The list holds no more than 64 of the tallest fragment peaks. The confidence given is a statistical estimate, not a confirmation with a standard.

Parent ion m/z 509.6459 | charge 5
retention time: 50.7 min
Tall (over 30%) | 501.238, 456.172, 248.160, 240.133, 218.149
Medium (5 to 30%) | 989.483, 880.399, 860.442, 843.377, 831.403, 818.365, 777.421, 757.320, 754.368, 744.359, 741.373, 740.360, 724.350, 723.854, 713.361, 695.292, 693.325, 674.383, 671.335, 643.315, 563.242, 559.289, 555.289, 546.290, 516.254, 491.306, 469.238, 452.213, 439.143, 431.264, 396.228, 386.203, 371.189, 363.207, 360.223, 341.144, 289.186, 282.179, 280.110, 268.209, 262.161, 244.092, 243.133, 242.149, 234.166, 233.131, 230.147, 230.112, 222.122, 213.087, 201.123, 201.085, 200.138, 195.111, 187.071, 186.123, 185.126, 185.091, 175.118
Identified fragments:
200.138: y2-H2O
201.123: y2-NH3
218.149: y2
230.147: a2
240.133: b2-H2O
289.186: y3
341.144: int PDQ
360.223: y4
386.203: int AEGK
431.264: y5
452.213: b4-H2O
456.172: int PDQD
469.238: int KPDQ
546.290: y6
559.289: y11 2+
674.383: y7
695.292: b6-H2O
723.854: y14 2+
724.350: y14 2+ iso1
860.442: y9
989.483: y10
Matches:
* EKPDQDAEGKAEEKEGEKDAAAAK [high, 90%]
Modified residues: none
Formula: C104H170N30O44
Mass error: -2.2 ppm
Protein: Brain acid soluble protein 1 (BASP1, P80723)
Residues: 56-79
Organism: Homo sapiens
Precursor neutral mass: 2543.193 Da

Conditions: The biological material was derived from Homo sapiens. Recorded for this sample: material: eutopic endometrial stromal cells; clinical group: control (no endometriosis); method: SILAC spike-in standard, Q Exactive LC-MS/MS. Protease used: trypsin. The experiment used HCD for fragmentation.